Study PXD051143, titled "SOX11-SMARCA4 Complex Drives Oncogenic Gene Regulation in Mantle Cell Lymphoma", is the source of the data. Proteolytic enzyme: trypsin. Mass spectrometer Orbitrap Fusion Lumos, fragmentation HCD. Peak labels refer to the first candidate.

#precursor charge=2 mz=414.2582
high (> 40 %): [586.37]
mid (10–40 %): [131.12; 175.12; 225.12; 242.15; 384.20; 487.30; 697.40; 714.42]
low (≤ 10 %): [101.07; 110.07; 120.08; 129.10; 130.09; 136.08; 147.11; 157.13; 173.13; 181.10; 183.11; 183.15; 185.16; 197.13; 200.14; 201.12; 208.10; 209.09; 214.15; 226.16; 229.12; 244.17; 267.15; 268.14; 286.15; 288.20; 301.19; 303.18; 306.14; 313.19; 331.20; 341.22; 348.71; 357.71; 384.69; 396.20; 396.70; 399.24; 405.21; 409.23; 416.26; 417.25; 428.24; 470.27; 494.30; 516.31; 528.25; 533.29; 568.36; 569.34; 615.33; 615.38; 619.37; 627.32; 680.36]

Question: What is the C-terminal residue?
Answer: Arginine, symbol R.

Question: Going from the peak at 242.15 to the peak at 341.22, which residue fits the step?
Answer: The gap is 99.07, which matches valine (V), residue mass 99.07.

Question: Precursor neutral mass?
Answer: It comes to 826.502 Da, via (m/z − 1.00728) × 2.

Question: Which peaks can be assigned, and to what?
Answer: 175.12 is y1; 303.18 is y2; 416.26 is y3; 487.30 is y4; 586.37 is y5; 714.42 is y6; 357.71 is y6²⁺; 242.15 is b2; 341.22 is b3; 286.15 is y2-NH3; 399.24 is y3-NH3; 470.27 is y4-NH3; 569.34 is y5-NH3; 697.40 is y6-NH3; 225.12 is b2-NH3; 214.15 is a2; 313.19 is internal-ALQ; 101.07 is Imm-Q

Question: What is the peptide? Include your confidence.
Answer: LQVALQR (confidence 99%)

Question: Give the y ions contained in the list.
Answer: y1, y2, y3, y4, y5 and y6.

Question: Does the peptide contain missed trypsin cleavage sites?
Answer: Missed sites: 0.